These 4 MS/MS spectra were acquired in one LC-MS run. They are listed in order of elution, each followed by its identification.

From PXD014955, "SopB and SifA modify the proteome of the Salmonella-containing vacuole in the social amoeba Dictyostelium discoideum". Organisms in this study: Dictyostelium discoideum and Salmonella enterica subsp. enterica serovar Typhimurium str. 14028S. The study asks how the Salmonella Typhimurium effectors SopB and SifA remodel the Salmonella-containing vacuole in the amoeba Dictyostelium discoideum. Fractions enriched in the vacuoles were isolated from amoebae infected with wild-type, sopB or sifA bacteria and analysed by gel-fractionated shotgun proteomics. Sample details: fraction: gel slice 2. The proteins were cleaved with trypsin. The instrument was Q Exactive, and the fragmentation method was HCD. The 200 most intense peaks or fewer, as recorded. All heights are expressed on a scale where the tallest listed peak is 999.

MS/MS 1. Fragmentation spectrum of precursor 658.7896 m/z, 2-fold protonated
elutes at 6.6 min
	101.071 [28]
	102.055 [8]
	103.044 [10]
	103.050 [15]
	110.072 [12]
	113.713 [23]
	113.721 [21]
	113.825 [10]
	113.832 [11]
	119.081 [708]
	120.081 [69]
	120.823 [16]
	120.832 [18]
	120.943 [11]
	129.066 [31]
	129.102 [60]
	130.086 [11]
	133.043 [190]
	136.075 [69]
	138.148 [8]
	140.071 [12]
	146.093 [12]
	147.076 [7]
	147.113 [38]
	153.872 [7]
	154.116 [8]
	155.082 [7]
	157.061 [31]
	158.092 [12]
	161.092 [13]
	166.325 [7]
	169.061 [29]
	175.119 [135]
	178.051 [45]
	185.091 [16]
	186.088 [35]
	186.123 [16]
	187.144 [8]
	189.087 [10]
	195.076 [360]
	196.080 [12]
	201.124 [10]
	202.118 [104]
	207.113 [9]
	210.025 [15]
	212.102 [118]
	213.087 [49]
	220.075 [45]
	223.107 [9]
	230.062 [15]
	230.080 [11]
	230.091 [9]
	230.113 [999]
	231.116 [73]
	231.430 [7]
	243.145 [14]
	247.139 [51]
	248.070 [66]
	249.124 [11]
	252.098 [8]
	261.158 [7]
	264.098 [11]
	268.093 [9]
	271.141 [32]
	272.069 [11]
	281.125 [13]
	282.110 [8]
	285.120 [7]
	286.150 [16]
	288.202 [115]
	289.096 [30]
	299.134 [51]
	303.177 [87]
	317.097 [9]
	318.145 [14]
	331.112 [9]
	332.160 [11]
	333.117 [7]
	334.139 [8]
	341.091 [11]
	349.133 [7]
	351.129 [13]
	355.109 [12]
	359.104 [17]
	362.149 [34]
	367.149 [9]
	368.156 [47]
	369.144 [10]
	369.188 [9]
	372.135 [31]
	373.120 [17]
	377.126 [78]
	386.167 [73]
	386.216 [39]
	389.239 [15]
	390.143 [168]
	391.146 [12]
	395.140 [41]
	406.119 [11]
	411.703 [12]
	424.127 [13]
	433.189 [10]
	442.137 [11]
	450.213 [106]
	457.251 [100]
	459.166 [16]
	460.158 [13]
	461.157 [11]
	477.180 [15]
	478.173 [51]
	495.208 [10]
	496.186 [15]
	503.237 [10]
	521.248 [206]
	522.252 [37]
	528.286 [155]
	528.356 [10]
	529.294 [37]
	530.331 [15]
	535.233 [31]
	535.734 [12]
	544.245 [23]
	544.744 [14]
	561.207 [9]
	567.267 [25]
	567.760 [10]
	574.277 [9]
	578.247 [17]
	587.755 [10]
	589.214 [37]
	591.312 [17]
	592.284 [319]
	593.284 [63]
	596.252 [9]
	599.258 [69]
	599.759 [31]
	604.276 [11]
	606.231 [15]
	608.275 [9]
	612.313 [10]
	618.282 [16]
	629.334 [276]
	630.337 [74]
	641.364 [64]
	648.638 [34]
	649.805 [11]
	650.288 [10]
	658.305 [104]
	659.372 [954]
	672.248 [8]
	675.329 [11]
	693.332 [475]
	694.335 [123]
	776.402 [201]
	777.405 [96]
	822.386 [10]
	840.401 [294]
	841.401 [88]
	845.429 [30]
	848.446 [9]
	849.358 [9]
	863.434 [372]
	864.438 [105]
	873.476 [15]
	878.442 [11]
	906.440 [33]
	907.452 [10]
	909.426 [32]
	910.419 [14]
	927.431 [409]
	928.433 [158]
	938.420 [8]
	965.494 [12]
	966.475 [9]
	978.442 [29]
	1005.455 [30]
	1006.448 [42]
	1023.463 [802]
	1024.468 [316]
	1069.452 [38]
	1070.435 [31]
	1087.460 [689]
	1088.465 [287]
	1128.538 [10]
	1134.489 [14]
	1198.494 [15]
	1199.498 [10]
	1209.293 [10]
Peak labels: 175.119 -> y1, 303.177 -> y2, 450.213 -> y3, 521.248 -> y4, 592.284 -> y5, 693.332 -> y6, 840.401 -> y7, 927.431 -> y8, 1087.460 -> y9, 230.113 -> b2, 390.143 -> b3, 158.092 -> y1-NH3, 286.150 -> y2-NH3, 386.216 -> y3-CH4SO, 433.189 -> y3-NH3, 457.251 -> y4-CH4SO, 503.237 -> y4-H2O, 528.286 -> y5-CH4SO, 629.334 -> y6-CH4SO, 675.329 -> y6-H2O, 776.402 -> y7-CH4SO, 822.386 -> y7-H2O, 411.703 -> y7-H2O++, 863.434 -> y8-CH4SO, 909.426 -> y8-H2O, 1023.463 -> y9-CH4SO, 1069.452 -> y9-H2O, 1070.435 -> y9-NH3, 535.233 -> y9-H2O++, 1198.494 -> y10-NH3, 599.258 -> y10-H2O++, 212.102 -> b2-H2O, 213.087 -> b2-NH3, 372.135 -> b3-H2O, 373.120 -> b3-NH3, 459.166 -> b4-H2O, 606.231 -> b5-H2O, 849.358 -> b8-H2O, 202.118 -> a2, 362.149 -> a3, 220.075 -> C[Carbamidomethyl]S-CO internal, 248.070 -> C[Carbamidomethyl]S internal, 249.124 -> FT internal, 289.096 -> QC[Carbamidomethyl] internal, 377.126 -> C[Carbamidomethyl]SF-H2O internal, 395.140 -> C[Carbamidomethyl]SF internal, 496.186 -> C[Carbamidomethyl]SFT internal, 101.071 -> imm Q, 120.081 -> imm F, 133.043 -> imm C(cam), 231.116 -> b2 13C, 391.146 -> b3 13C, 522.252 -> y4 13C, 529.294 -> y5-CH4SO 13C, 535.734 -> y9-H2O++ 13C, 593.284 -> y5 13C, 599.759 -> y10-H2O++ 13C, 630.337 -> y6-CH4SO 13C, 694.335 -> y6 13C, 777.405 -> y7-CH4SO 13C, 841.401 -> y7 13C, 864.438 -> y8-CH4SO 13C, 928.433 -> y8 13C, 1024.468 -> y9-CH4SO 13C, 1088.465 -> y9 13C, 1199.498 -> y10-NH3 13C
Ranked matches: {"TQC[Carbamidomethyl]SFTAAM[Oxidation]QR": "99%"}
Formula: C52H85N17O19S2
Protein: Multifunctional protein pyr1-3 (pyr1-3, P20054)
Taxon: Dictyostelium discoideum

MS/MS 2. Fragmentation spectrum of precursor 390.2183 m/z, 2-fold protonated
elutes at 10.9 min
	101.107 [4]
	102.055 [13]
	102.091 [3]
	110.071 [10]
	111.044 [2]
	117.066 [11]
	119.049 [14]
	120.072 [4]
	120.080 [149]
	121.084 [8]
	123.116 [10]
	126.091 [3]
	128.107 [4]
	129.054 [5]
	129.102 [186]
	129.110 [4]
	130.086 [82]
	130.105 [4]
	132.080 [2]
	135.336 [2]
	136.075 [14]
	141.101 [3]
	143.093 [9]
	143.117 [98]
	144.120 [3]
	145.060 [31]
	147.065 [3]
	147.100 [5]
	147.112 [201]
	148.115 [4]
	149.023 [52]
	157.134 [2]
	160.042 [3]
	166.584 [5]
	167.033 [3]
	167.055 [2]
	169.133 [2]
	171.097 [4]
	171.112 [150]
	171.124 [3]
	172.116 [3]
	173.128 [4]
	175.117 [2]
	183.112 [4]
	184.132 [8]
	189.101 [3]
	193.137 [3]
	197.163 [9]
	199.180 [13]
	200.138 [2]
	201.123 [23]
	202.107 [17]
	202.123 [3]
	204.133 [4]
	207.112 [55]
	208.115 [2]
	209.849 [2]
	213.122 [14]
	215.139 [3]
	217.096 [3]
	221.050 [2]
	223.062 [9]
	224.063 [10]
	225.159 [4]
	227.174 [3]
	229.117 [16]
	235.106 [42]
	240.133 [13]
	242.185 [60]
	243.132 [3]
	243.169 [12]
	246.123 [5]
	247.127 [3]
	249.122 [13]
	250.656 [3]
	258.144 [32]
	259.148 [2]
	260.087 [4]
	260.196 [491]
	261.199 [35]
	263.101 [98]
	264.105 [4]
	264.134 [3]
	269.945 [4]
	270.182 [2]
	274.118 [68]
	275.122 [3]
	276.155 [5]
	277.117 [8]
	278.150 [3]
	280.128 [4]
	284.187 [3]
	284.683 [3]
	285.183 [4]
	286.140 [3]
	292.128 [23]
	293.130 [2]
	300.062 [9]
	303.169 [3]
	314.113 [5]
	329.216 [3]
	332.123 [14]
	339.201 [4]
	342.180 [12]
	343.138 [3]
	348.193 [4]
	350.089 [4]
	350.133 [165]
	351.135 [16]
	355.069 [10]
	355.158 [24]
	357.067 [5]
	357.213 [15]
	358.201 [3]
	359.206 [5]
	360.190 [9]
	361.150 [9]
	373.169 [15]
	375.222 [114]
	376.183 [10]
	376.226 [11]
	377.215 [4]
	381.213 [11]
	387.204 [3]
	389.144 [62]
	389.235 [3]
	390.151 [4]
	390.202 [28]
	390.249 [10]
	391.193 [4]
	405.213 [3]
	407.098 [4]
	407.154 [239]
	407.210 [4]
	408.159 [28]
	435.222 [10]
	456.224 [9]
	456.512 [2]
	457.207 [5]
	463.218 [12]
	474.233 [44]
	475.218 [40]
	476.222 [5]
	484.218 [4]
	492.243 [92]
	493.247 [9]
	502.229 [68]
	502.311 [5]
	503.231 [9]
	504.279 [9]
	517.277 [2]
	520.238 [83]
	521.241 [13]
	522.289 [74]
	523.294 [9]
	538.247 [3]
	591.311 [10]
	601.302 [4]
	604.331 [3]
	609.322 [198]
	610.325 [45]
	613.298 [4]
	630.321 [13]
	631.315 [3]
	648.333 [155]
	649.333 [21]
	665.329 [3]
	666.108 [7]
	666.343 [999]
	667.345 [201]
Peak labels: 147.112 -> y1, 260.196 -> y2, 375.222 -> y3, 522.289 -> y4, 609.322 -> y5, 666.343 -> y6, 171.112 -> b2, 258.144 -> b3, 405.213 -> b4, 520.238 -> b5, 129.102 -> y1-H2O, 130.086 -> y1-NH3, 242.185 -> y2-H2O, 243.169 -> y2-NH3, 357.213 -> y3-H2O, 504.279 -> y4-H2O, 591.311 -> y5-H2O, 648.333 -> y6-H2O, 240.133 -> b3-H2O, 387.204 -> b4-H2O, 502.229 -> b5-H2O, 143.117 -> a2, 377.215 -> a4, 492.243 -> a5, 381.213 -> parent-H2O++, 117.066 -> GS-CO internal, 145.060 -> GS internal, 201.123 -> DL-CO internal, 207.112 -> SF-CO internal, 217.096 -> SF-H2O internal, 229.117 -> DL internal, 235.106 -> SF internal, 263.101 -> FD internal, 274.118 -> GSF-H2O internal, 292.128 -> GSF internal, 332.123 -> SFD-H2O internal, 350.133 -> SFD internal, 376.183 -> FDL internal, 407.154 -> GSFD internal, 463.218 -> SFDL internal, 101.107 -> imm K, 120.080 -> imm F, 121.084 -> imm F 13C, 130.105 -> y1-H2O 13C, 144.120 -> a2 13C, 148.115 -> y1 13C, 172.116 -> b2 13C, 208.115 -> SF-CO internal 13C, 259.148 -> b3 13C, 261.199 -> y2 13C, 264.105 -> FD internal 13C, 275.122 -> GSF-H2O internal 13C, 293.130 -> GSF internal 13C, 351.135 -> SFD internal 13C, 376.226 -> y3 13C, 408.159 -> GSFD internal 13C, 493.247 -> a5 13C, 503.231 -> b5-H2O 13C, 521.241 -> b5 13C, 523.294 -> y4 13C, 610.325 -> y5 13C, 649.333 -> y6-H2O 13C, 667.345 -> y6 13C
Ranked matches: {"IGSFDLK": "99%"}
Formula: C36H58N8O11
Protein: Delta(14)-sterol reductase (erg24, Q54PP1)
Taxon: Dictyostelium discoideum

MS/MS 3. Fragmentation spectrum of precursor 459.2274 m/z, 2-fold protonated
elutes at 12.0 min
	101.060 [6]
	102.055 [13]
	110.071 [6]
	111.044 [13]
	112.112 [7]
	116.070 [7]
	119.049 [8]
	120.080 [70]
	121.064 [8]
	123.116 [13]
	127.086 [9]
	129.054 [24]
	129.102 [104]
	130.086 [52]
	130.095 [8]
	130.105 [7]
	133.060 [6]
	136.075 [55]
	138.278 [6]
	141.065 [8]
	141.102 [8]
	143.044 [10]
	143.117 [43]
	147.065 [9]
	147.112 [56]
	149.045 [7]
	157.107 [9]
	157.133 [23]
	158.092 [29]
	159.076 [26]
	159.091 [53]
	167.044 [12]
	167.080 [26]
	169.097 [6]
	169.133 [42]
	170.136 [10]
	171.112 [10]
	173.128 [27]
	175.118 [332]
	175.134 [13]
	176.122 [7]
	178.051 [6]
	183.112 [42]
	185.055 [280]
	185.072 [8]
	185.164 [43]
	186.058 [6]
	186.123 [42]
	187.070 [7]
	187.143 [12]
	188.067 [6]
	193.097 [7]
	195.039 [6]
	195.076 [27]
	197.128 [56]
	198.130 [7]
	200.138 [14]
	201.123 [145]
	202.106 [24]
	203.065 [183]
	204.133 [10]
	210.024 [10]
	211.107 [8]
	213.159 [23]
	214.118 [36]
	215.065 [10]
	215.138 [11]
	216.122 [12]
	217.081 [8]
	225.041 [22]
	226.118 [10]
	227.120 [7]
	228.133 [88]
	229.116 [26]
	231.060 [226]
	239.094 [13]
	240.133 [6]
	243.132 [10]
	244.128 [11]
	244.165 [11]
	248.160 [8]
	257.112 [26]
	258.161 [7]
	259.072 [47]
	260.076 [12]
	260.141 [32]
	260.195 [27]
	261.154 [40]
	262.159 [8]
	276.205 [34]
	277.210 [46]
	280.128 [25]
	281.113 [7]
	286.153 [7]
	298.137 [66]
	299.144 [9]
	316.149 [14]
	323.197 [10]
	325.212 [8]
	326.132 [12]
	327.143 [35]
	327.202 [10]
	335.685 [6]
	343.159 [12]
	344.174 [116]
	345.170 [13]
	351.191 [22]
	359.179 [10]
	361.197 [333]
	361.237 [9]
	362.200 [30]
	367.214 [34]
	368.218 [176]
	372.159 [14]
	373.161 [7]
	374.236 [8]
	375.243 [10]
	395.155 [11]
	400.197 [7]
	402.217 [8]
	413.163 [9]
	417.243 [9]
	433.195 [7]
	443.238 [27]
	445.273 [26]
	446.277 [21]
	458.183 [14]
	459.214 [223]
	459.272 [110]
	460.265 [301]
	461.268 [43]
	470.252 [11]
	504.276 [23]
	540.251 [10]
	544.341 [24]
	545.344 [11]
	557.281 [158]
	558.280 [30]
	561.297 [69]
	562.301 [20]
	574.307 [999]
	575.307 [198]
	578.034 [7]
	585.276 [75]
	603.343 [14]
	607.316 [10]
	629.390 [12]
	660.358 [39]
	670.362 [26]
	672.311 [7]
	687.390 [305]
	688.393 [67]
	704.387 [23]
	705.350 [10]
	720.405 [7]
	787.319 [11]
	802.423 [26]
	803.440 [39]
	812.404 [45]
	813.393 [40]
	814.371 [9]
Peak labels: 175.118 -> y1, 361.197 -> y2, 574.307 -> y4, 687.390 -> y5, 802.423 -> y6, 231.060 -> b2, 157.107 -> y1-H2O, 158.092 -> y1-NH3, 344.174 -> y2-NH3, 443.238 -> y3-NH3, 557.281 -> y4-NH3, 670.362 -> y5-NH3, 335.685 -> y5-NH3++, 326.132 -> b3-H2O, 203.065 -> a2, 316.149 -> a3, 186.123 -> NV-CO internal, 200.138 -> IN-CO internal, 201.123 -> DI-CO internal, 214.118 -> NV internal, 228.133 -> IN internal, 229.116 -> DI internal, 258.161 -> VW-CO internal, 286.153 -> VW internal, 327.202 -> INV internal, 343.159 -> DIN internal, 400.197 -> NVW internal, 159.091 -> imm W, 176.122 -> y1 13C, 362.200 -> y2 13C, 558.280 -> y4-NH3 13C, 575.307 -> y4 13C, 688.393 -> y5 13C
Ranked matches: {"DDINVWR": "98%"}
Formula: C40H60N12O13
Protein: Multifunctional protein pyr1-3 (pyr1-3, P20054)
Taxon: Dictyostelium discoideum

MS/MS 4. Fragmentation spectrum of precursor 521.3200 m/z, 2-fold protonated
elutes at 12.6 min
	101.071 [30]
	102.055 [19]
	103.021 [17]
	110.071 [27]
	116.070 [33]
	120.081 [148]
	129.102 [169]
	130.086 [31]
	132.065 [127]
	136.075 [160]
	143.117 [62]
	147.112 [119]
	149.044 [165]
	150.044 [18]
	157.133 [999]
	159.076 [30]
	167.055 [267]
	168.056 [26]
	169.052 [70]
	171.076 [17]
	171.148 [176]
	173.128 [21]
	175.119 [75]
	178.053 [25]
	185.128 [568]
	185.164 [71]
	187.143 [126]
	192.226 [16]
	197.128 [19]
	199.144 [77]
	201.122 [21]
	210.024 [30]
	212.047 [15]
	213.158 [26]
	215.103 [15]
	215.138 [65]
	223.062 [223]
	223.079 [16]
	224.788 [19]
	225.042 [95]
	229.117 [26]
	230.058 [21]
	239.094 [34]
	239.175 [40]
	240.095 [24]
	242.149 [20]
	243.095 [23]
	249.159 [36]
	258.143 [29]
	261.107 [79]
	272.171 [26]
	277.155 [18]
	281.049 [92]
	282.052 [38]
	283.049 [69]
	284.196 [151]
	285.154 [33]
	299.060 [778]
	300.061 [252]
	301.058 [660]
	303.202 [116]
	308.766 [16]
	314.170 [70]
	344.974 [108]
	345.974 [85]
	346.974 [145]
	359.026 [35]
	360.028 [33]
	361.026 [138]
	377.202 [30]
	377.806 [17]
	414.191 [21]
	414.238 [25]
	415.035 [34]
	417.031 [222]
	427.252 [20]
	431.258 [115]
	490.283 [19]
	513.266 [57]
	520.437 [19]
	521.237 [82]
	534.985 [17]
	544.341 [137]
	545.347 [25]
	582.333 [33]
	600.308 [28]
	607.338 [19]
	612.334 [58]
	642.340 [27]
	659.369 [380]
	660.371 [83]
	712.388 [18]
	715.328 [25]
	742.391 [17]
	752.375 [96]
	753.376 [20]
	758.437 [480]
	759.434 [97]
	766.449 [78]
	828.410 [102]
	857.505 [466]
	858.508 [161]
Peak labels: 147.112 -> y1, 303.202 -> y3, 431.258 -> y4, 544.341 -> y5, 659.369 -> y6, 758.437 -> y7, 857.505 -> y8, 185.128 -> b2, 284.196 -> b3, 129.102 -> y1-H2O, 130.086 -> y1-NH3, 642.340 -> y6-NH3, 157.133 -> a2, 285.154 -> QGV internal, 314.170 -> VVD internal, 427.252 -> IVVD internal, 101.071 -> imm Q, 545.347 -> y5 13C, 660.371 -> y6 13C, 759.434 -> y7 13C, 858.508 -> y8 13C
Ranked matches: {"AIVVDIQGVK": "99%"}
Formula: C47H84N12O14
Protein: Alpha-protein kinase vwkA (vwkA, Q6B9X6)
Taxon: Dictyostelium discoideum